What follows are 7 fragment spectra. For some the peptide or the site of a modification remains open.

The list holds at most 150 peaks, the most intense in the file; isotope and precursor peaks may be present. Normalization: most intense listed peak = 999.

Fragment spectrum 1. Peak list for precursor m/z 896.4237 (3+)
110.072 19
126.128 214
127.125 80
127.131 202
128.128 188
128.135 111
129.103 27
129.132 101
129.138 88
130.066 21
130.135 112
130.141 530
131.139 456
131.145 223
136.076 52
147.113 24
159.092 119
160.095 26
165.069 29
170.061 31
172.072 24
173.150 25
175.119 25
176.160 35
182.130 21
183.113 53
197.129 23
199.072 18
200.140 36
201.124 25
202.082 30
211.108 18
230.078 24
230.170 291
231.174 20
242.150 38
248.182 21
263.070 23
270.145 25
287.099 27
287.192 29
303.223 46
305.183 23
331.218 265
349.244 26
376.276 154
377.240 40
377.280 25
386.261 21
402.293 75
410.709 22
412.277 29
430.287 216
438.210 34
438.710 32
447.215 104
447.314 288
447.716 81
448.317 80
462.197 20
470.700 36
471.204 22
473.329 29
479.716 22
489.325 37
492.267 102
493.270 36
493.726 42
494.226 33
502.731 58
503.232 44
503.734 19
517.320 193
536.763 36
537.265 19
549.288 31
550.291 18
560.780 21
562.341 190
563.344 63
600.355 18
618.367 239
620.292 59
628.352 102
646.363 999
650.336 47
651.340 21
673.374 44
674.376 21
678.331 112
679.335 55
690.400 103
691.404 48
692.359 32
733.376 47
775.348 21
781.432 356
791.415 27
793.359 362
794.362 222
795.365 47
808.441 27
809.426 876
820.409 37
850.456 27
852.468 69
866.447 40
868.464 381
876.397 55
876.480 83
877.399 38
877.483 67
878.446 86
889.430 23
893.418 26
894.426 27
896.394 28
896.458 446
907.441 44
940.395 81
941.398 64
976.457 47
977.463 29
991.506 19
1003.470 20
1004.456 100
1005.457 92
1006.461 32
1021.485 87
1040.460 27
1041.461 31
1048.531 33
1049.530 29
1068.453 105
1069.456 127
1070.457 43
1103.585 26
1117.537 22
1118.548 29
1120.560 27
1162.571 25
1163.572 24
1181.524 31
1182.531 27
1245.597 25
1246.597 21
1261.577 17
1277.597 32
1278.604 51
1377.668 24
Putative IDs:
1. [+229.1629]-FDGEDM[+15.9949]QIQVDNGDWQDAK[+229.1629] selected as M+2 - 99%
Elemental formula: C109[13C]8H175N27[15N]2O41S | Taxon: Drosophila melanogaster | Residues whose order the peaks leave open: I8-V10
Peak labels:
ion	m/z
y1 +K[+229.1629]	376.276
y2 +A	447.314
y3 +D	562.341
y4 +Q	690.400
y5 +W	876.480
y6 +D	991.506
y7 +G	1048.531
y8 +N	1162.571
y9 +D	1277.597
b1 +[+229.1629]-F	377.240
b2 +D	492.267
b3 +G	549.288
b4 +E	678.331
b5 +D	793.359
b6 +M[+15.9949]	940.395
b7 +Q	1068.453
y2-NH3	430.287
y4-NH3	673.374
b5-H2O	775.348
b6-CH4SO	876.397
b7-CH4SO	1004.456
b8-CH4SO	1117.537
b9-CH4SO	1245.597
a1	349.244
a4	650.336
a7	1040.460
internal-DNG	287.099
immonium W	159.092
whole tag	230.170
tag reporter	126.128
tag reporter	127.125
tag reporter	127.131
tag reporter	128.128
tag reporter	128.135
tag reporter	129.132
tag reporter	129.138
tag reporter	130.135
tag reporter	130.141
tag reporter	131.139
tag reporter	131.145
immonium W iso1	160.095
whole tag iso1	231.174
y1 iso1	377.280
y2 iso1	448.317
b2 iso1	493.270
b3 iso1	550.291
y3 iso1	563.344
a4 iso1	651.340
y4-NH3 iso1	674.376
b4 iso1	679.335
y4 iso1	691.404
b5 iso1	794.362
b5 iso2	795.365
b6-CH4SO iso1	877.399
y5 iso1	877.483
b6 iso1	941.398
b7-CH4SO iso1	1005.457
b7-CH4SO iso2	1006.461
a7 iso1	1041.461
y7 iso1	1049.530
b7 iso1	1069.456
b7 iso2	1070.457
b8-CH4SO iso1	1118.548
y8 iso1	1163.572
b9-CH4SO iso1	1246.597
y9 iso1	1278.604

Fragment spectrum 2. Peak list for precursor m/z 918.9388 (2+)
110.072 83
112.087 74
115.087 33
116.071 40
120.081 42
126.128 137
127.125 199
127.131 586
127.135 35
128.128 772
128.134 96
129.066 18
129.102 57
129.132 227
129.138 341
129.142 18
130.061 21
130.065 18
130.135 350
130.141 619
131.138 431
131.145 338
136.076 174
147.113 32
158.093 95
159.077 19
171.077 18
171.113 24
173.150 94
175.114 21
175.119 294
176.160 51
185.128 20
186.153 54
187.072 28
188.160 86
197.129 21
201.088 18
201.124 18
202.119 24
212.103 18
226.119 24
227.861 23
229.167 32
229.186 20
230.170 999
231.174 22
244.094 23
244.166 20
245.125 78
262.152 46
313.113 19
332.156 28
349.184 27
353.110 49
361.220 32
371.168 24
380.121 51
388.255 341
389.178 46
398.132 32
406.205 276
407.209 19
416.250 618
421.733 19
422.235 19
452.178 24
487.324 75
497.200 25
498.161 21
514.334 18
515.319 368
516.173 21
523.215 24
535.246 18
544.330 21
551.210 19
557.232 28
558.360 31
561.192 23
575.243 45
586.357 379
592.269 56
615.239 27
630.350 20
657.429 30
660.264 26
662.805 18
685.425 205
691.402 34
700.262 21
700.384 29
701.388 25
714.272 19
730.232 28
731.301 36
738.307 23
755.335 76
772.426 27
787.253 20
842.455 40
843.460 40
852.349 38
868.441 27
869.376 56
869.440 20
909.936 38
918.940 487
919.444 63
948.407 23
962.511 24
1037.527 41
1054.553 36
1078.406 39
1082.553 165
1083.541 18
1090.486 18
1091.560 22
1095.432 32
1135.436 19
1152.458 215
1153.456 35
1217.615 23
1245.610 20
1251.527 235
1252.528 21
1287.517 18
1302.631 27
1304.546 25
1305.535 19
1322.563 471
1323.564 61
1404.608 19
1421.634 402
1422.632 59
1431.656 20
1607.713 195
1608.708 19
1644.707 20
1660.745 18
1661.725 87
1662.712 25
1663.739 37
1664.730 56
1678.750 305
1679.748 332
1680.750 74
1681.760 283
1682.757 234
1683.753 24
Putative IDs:
1. [+229.1629]-WVAVGD[-18.0106]ENYGEGSSR - 80%
2. [+229.1629]-WVAVGDE[-18.0106]NYGEGSSR - 10%
Taxon: Drosophila melanogaster
Peak labels (top candidate):
ion	m/z
y1 +R	175.119
y2 +S	262.152
y3 +S	349.184
y4 +G	406.205
y5 +E	535.246
y6 +G	592.269
y7 +Y	755.335
y8 +N	869.376
y10 +D[-18.0106]E	1095.432
y11 +G	1152.458
y12 +V	1251.527
y13 +A	1322.563
y14 +V	1421.634
b1 +[+229.1629]-W	416.250
b2 +V	515.319
b3 +A	586.357
b4 +V	685.425
b8	1082.553
b9 +Y	1245.610
b10 +G	1302.631
y1-NH3	158.093
y2-NH3	245.125
y3-NH3	332.156
y4-NH3	389.178
y6-NH3	575.243
y7-NH3	738.307
y8-NH3	852.349
y10-NH3	1078.406
y11-NH3	1135.436
y13-H2O	1304.546
y14-NH3	1404.608
a1	388.255
a2	487.324
a3	558.360
a4	657.429
a8	1054.553
a9	1217.615
parent-H2O++	909.936
parent++	918.940
internal-GE-CO	159.077
internal-VA	171.113
internal-GE	187.072
internal-EN	244.094
internal-GD[-18.0106]EN	398.132
immonium R-NH3	112.087
immonium Y	136.076
whole tag	230.170
tag reporter	126.128
tag reporter	127.125
tag reporter	127.131
tag reporter	127.135
tag reporter	128.128
tag reporter	128.134
tag reporter	129.132
tag reporter	129.138
tag reporter	129.142
tag reporter	130.135
tag reporter	130.141
tag reporter	131.138
tag reporter	131.145
whole tag iso1	231.174
y4 iso1	407.209
parent++ iso1	919.444
y11 iso1	1153.456
y12 iso1	1252.528
y13 iso1	1323.564
y14 iso1	1422.632

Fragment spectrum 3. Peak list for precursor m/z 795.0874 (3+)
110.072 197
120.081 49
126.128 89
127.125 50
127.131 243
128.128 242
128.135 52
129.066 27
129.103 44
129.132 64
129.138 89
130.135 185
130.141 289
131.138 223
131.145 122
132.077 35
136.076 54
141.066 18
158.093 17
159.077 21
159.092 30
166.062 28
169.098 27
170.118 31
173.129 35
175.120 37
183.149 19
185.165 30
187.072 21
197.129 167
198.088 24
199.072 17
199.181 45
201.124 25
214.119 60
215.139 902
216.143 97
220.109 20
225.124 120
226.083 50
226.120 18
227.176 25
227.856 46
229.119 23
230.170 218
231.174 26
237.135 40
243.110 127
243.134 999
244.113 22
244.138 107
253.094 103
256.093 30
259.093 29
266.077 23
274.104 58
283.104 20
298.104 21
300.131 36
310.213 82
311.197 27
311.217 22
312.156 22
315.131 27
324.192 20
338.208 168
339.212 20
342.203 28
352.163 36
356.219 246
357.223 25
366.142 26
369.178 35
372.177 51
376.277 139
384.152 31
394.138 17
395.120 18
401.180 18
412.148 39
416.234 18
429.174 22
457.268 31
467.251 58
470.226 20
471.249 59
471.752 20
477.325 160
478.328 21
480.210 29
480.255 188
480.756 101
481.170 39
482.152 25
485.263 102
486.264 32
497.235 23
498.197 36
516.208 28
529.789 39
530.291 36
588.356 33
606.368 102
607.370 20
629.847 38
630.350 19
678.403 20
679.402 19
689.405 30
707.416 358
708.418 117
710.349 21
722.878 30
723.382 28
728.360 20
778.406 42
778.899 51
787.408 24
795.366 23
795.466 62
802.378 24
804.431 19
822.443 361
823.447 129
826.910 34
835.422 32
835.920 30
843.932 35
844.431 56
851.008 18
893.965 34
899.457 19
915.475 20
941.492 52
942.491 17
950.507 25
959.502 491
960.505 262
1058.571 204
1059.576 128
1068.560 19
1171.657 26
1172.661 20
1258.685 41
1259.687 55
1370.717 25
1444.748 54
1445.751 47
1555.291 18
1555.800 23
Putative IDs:
1. ELIEIVNQGESIVHDTETK[+229.1629] - 99%
Elemental formula: C100[13C]4H172N25[15N]O37 | Precursor mass error: -3.3 ppm | Taxon: Drosophila melanogaster | Residues whose order the peaks leave open: E1-L2, I5-V6, N7-Q8, G9-E10
Peak labels:
ion	m/z
y1 +K[+229.1629]	376.277
y2 +T	477.325
y3 +E	606.368
y4 +T	707.416
y5 +D	822.443
y6 +H	959.502
y6++	480.255
y7 +V	1058.571
y7++	529.789
y8 +I	1171.657
y9 +S	1258.685
y9++	629.847
y11 +GE	1444.748
y11++	722.878
y13++ +NQ	843.932
b2 +EL	243.134
b3 +I	356.219
b4 +E	485.263
y3-H2O	588.356
y4-H2O	689.405
y5-H2O	804.431
y6-H2O	941.492
y6-H2O++	471.249
y13-NH3++	835.422
b2-H2O	225.124
b3-H2O	338.208
b4-H2O	467.251
a2	215.139
a4	457.268
internal-GE-CO	159.077
internal-SI-CO	173.129
internal-GE	187.072
internal-LI-CO	199.181
internal-SI	201.124
internal-VN	214.119
internal-LI	227.176
internal-VH	237.135
internal-NQ	243.110
internal-HD	253.094
internal-GES-H2O	256.093
internal-GES	274.104
internal-NQG	300.131
internal-QGE	315.131
internal-EIV-H2O	324.192
internal-EIV	342.203
internal-VHD	352.163
internal-NQGE	429.174
immonium H	110.072
whole tag	230.170
tag reporter	126.128
tag reporter	127.125
tag reporter	127.131
tag reporter	128.128
tag reporter	128.135
tag reporter	129.132
tag reporter	129.138
tag reporter	130.135
tag reporter	130.141
tag reporter	131.138
tag reporter	131.145
a2 iso1	216.143
whole tag iso1	231.174
internal-NQ iso1	244.113
b2 iso1	244.138
b3-H2O iso1	339.212
b3 iso1	357.223
y6-H2O++ iso1	471.752
y2 iso1	478.328
y6++ iso1	480.756
b4 iso1	486.264
y7++ iso1	530.291
y3 iso1	607.370
y9++ iso1	630.350
y4 iso1	708.418
y11++ iso1	723.382
y5 iso1	823.447
y13-NH3++ iso1	835.920
y13++ iso1	844.431
y6-H2O iso1	942.491
y6 iso1	960.505
y7 iso1	1059.576
y8 iso1	1172.661
y9 iso1	1259.687
y11 iso1	1445.751

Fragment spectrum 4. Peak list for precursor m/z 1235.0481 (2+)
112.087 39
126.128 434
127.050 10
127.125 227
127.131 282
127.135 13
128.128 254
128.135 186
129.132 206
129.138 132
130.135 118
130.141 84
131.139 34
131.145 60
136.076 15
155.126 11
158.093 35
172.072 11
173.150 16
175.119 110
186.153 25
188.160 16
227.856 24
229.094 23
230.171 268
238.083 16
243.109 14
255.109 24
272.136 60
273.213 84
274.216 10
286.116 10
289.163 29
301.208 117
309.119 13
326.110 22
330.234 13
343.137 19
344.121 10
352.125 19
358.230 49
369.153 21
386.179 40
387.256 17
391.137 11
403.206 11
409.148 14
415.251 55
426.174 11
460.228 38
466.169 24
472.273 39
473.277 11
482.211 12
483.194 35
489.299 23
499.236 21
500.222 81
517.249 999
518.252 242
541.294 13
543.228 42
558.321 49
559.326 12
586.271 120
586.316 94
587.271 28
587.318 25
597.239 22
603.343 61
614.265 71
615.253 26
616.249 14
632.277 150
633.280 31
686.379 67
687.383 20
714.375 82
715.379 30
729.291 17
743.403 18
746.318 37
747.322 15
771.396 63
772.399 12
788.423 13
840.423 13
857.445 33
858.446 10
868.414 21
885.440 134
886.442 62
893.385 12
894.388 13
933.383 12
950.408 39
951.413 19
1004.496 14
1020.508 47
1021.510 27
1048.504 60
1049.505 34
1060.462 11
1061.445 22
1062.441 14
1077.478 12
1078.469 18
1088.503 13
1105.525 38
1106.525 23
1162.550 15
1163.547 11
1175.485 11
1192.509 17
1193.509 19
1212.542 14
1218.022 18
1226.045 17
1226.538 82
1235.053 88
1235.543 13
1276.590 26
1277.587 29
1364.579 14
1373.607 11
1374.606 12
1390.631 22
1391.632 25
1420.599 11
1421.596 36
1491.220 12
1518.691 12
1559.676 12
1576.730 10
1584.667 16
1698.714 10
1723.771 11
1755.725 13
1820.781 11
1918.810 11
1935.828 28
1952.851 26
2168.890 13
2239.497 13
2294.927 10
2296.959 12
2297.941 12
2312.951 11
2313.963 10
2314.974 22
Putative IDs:
1. [+229.1629]-AGGGNQGNYGGNNQGFNN[+0.9840]GGNNR selected as M+1 - 90%
Elemental formula: C95[13C]4H147N36[15N]O38 | Residues whose order the peaks leave open: none
Peak labels:
ion	m/z
y1 +R	175.119
y2 +N	289.163
y3 +N	403.206
y4 +G	460.228
y5 +G	517.249
y6 +N[+0.9840]	632.277
y7 +N	746.318
y8 +F	893.385
y9 +G	950.408
y10 +Q	1078.469
y11 +N	1192.509
y14 +GGN	1420.599
b1 +[+229.1629]-A	301.208
b2 +G	358.230
b3 +G	415.251
b4 +G	472.273
b5 +N	586.316
b6 +Q	714.375
b7 +G	771.396
b8 +N	885.440
b9 +Y	1048.504
b10 +G	1105.525
b11 +G	1162.550
b12 +N	1276.590
b13 +N	1390.631
b14 +Q	1518.691
y1-NH3	158.093
y2-NH3	272.136
y3-NH3	386.179
y5-NH3	500.222
y6-NH3	615.253
y7-NH3	729.291
y9-NH3	933.383
y10-NH3	1061.445
y11-NH3	1175.485
b8-NH3	868.414
b10-NH3	1088.503
b13-NH3	1373.607
a1	273.213
a2	330.234
a3	387.256
a5	558.321
a6	686.379
a7	743.403
a8	857.445
a9	1020.508
parent-NH3++	1226.045
internal-GN	172.072
internal-NN	229.094
internal-NQ	243.109
internal-GNN	286.116
internal-GGNN	343.137
internal-NN[+0.9840]GG	344.121
immonium R-NH3	112.087
immonium Y	136.076
whole tag	230.171
tag reporter	126.128
tag reporter	127.125
tag reporter	127.131
tag reporter	127.135
tag reporter	128.128
tag reporter	128.135
tag reporter	129.132
tag reporter	129.138
tag reporter	130.135
tag reporter	130.141
tag reporter	131.139
tag reporter	131.145
a1 iso1	274.216
b4 iso1	473.277
y5 iso1	518.252
a5 iso1	559.326
b5 iso1	587.318
y6 iso1	633.280
a6 iso1	687.383
b6 iso1	715.379
y7 iso1	747.322
b7 iso1	772.399
a8 iso1	858.446
b8 iso1	886.442
y8 iso1	894.388
y9 iso1	951.413
a9 iso1	1021.510
b9 iso1	1049.505
y10-NH3 iso1	1062.441
b10 iso1	1106.525
b11 iso1	1163.547
y11 iso1	1193.509
parent-NH3++ iso1	1226.538
b12 iso1	1277.587
b13-NH3 iso1	1374.606
b13 iso1	1391.632
y14 iso1	1421.596

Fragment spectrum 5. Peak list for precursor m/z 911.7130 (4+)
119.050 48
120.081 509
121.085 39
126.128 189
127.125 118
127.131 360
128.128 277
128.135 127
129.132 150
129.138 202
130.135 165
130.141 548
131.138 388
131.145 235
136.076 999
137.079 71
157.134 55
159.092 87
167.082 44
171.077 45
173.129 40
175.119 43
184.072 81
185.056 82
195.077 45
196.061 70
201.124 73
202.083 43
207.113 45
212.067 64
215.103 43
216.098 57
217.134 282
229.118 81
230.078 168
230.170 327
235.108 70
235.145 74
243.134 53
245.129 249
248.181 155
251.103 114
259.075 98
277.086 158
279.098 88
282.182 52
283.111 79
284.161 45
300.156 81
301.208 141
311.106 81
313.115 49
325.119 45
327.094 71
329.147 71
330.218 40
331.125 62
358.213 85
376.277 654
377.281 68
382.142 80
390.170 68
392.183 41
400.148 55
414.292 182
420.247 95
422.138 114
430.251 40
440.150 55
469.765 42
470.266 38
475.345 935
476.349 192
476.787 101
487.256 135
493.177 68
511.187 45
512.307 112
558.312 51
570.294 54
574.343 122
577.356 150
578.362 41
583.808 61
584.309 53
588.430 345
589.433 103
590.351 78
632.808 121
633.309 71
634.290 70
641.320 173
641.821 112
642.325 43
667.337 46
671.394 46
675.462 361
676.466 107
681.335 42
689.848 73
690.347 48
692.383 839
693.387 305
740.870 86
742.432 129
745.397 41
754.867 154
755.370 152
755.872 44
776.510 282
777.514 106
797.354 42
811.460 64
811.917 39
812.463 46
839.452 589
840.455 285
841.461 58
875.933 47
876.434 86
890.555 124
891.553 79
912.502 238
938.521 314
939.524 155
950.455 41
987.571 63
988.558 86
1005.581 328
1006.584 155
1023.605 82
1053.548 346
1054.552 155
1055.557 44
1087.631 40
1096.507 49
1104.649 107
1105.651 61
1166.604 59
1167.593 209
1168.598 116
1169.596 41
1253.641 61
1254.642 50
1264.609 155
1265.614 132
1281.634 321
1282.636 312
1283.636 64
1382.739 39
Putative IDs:
1. [+229.1629]-ALYDFVDNNPFIEM[+15.9949]YAIDYVN[+0.9840]NTSIVK[+229.1629] - 95%
Elemental formula: C162[13C]8H253N33[15N]2O51S | Precursor mass error: +0.5 ppm | Taxon: Drosophila melanogaster | Residues whose order the peaks leave open: P10-I17, D18-Y19
Peak labels:
ion	m/z
y1 +K[+229.1629]	376.277
y2 +V	475.345
y3 +I	588.430
y4 +S	675.462
y5 +T	776.510
y6 +N	890.555
y7 +N[+0.9840]	1005.581
y8 +V	1104.649
y10 +DY	1382.739
b1 +[+229.1629]-A	301.208
b2 +L	414.292
b3 +Y	577.356
b4 +D	692.383
b5 +F	839.452
b6 +V	938.521
b7 +D	1053.548
b8 +N	1167.593
b9 +N	1281.634
y7-H2O	987.571
y7-NH3	988.558
y8-NH3	1087.631
b9-NH3	1264.609
a5	811.460
a9	1253.641
internal-SI-CO	173.129
internal-SI	201.124
internal-DN-CO	202.083
internal-YA-CO	207.113
internal-VD	215.103
internal-NT	216.098
internal-PF-CO	217.134
internal-ID	229.118
internal-DN	230.078
internal-YA	235.108
internal-IE	243.134
internal-PF	245.129
internal-YD-CO	251.103
internal-EM[+15.9949]-H2O	259.075
internal-EM[+15.9949]	277.086
internal-YD	279.098
internal-M[+15.9949]Y-CO	283.111
internal-AID	300.156
internal-M[+15.9949]Y	311.106
internal-N[+0.9840]NT-H2O	313.115
internal-VDN	329.147
internal-N[+0.9840]NT	331.125
internal-PFI	358.213
internal-M[+15.9949]YA	382.142
internal-IEM[+15.9949]	390.170
internal-LYD	392.183
internal-EM[+15.9949]Y-H2O	422.138
internal-EM[+15.9949]Y	440.150
internal-PFIE	487.256
internal-EM[+15.9949]YA	511.187
internal-PFIEM[+15.9949]	634.290
internal-PFIEM[+15.9949]Y	797.354
immonium F	120.081
immonium Y	136.076
whole tag	230.170
tag reporter	126.128
tag reporter	127.125
tag reporter	127.131
tag reporter	128.128
tag reporter	128.135
tag reporter	129.132
tag reporter	129.138
tag reporter	130.135
tag reporter	130.141
tag reporter	131.138
tag reporter	131.145
immonium F iso1	121.085
immonium Y iso1	137.079
y1 iso1	377.281
y2 iso1	476.349
b3 iso1	578.362
y3 iso1	589.433
y4 iso1	676.466
b4 iso1	693.387
y5 iso1	777.514
a5 iso1	812.463
b5 iso1	840.455
b5 iso2	841.461
y6 iso1	891.553
b6 iso1	939.524
y7 iso1	1006.584
b7 iso1	1054.552
b7 iso2	1055.557
y8 iso1	1105.651
b8 iso1	1168.598
b8 iso2	1169.596
a9 iso1	1254.642
b9-NH3 iso1	1265.614
b9 iso1	1282.636
b9 iso2	1283.636

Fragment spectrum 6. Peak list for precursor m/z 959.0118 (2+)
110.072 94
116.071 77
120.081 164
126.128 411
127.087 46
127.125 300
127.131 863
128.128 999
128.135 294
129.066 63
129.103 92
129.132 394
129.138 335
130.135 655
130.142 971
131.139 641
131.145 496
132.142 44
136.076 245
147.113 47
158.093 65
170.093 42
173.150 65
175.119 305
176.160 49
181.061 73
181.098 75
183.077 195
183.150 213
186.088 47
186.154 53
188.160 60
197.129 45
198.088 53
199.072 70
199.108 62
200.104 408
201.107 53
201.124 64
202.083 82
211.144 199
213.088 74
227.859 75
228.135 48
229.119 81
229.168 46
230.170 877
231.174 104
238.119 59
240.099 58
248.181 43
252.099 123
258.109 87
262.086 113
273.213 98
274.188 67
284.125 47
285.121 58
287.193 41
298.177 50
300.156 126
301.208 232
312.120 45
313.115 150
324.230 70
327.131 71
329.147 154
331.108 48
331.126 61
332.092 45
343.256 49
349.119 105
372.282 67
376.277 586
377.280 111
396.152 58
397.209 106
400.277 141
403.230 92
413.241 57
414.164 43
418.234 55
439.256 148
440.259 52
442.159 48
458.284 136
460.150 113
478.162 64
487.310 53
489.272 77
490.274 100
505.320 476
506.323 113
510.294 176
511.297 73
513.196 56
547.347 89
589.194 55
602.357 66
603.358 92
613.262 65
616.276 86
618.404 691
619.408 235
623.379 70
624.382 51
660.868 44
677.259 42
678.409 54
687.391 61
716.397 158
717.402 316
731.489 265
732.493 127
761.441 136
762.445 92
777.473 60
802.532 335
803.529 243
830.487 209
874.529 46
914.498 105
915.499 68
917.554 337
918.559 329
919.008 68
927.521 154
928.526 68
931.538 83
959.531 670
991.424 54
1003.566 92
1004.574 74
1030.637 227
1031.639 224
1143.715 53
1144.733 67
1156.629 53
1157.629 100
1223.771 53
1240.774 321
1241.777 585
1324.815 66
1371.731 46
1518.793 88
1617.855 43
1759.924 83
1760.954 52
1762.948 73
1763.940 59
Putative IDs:
1. AQESNM[+15.9949]PLLDAILEK[+229.1629] - 99%
Elemental formula: C80[13C]4H142N19[15N]O28S | Precursor mass error: -1.9 ppm | Residues whose order the peaks leave open: A1-Q2, S4-M6
Peak labels:
ion	m/z
y1 +K[+229.1629]	376.277
y2 +E	505.320
y3 +L	618.404
y4 +I	731.489
y5 +A	802.532
y6 +D	917.554
y7 +L	1030.637
y8 +L	1143.715
y9 +P	1240.774
b2 +AQ	200.104
b3 +E	329.147
b6 +SNM[+15.9949]	677.259
y2-H2O	487.310
y14-H2O++	914.498
b2-NH3	183.077
b3-NH3	312.120
b5-NH3	513.196
b6-CH4SO	613.262
internal-LDA	300.156
internal-ESN-H2O	313.115
internal-PLL	324.230
internal-SNM[+15.9949]-H2O	331.108
internal-ESN	331.126
internal-SNM[+15.9949]	349.119
internal-LLDA	413.241
internal-PLLD	439.256
internal-ESNM[+15.9949]	478.162
internal-PLLDA	510.294
internal-PLLDAI	623.379
whole tag	230.170
tag reporter	126.128
tag reporter	127.125
tag reporter	127.131
tag reporter	128.128
tag reporter	128.135
tag reporter	129.132
tag reporter	129.138
tag reporter	130.135
tag reporter	130.142
tag reporter	131.139
tag reporter	131.145
tag reporter iso1	132.142
b2 iso1	201.107
whole tag iso1	231.174
y1 iso1	377.280
internal-PLLD iso1	440.259
y2 iso1	506.323
internal-PLLDA iso1	511.297
y3 iso1	619.408
internal-PLLDAI iso1	624.382
y4 iso1	732.493
y5 iso1	803.529
y6 iso1	918.559
y7 iso1	1031.639

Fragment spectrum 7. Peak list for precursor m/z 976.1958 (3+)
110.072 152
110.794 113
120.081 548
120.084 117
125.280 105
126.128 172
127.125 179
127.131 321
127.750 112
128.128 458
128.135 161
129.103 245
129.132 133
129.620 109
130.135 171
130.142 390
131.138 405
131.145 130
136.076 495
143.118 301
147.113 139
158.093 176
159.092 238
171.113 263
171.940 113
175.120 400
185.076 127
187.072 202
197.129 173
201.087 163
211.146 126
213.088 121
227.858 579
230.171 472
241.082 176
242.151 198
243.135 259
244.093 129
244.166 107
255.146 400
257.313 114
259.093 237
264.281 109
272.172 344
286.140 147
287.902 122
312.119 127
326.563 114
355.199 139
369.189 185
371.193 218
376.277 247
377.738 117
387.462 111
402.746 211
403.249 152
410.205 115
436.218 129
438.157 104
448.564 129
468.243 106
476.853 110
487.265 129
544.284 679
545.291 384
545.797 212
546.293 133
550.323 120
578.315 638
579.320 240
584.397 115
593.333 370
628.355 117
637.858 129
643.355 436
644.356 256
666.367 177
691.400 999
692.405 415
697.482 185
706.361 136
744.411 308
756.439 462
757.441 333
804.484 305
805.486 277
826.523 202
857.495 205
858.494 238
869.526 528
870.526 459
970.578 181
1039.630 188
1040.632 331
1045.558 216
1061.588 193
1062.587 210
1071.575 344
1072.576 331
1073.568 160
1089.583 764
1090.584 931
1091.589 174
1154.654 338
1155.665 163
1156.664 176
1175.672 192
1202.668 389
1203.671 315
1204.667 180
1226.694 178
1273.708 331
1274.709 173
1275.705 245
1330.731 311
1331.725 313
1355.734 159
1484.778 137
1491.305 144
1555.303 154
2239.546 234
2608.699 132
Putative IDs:
1. [+229.1629]-ANYLLN[-17.0265]STIAGLEEADAVLLVGTNPR - 70%
Peak labels:
ion	m/z
y1 +R	175.120
y2 +P	272.172
y4 +TN	487.265
y5 +G	544.284
y6 +V	643.355
y7 +L	756.439
y8 +L	869.526
y10 +AV	1039.630
y11 +D	1154.654
b3 +[+229.1629]-ANY	578.315
b4 +L	691.400
b5 +L	804.484
b8 +N[-17.0265]ST	1089.583
b9 +I	1202.668
b10 +A	1273.708
b11 +G	1330.731
y1-NH3	158.093
y2-NH3	255.146
y3-NH3	369.189
b8-H2O	1071.575
a3	550.323
a8	1061.588
internal-IAG	242.151
internal-DAV	286.140
internal-AGLE	371.193
immonium Y	136.076
whole tag	230.171
tag reporter	126.128
tag reporter	127.125
tag reporter	127.131
tag reporter	128.128
tag reporter	128.135
tag reporter	129.132
tag reporter	130.135
tag reporter	130.142
tag reporter	131.138
tag reporter	131.145
y5 iso1	545.291
y5 iso2	546.293
b3 iso1	579.320
y6 iso1	644.356
b4 iso1	692.405
y7 iso1	757.441
b5 iso1	805.486
y8 iso1	870.526
a8 iso1	1062.587
b8-H2O iso1	1072.576
b8 iso1	1090.584
b8 iso2	1091.589
y11 iso1	1155.665
y11 iso2	1156.664
b9 iso1	1203.671
b9 iso2	1204.667
b10 iso1	1274.709
b10 iso2	1275.705
b11 iso1	1331.725

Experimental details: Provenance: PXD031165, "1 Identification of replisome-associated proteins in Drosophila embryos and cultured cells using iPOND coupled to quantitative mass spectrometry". Biological source: Drosophila melanogaster. Sample details: extract: iPOND streptavidin pull-down of EdU-labelled nascent chromatin; multiplexed conditions: EdU pulse and thymidine chase replicates. Digestion: trypsin. Precursor fragmentation: HCD.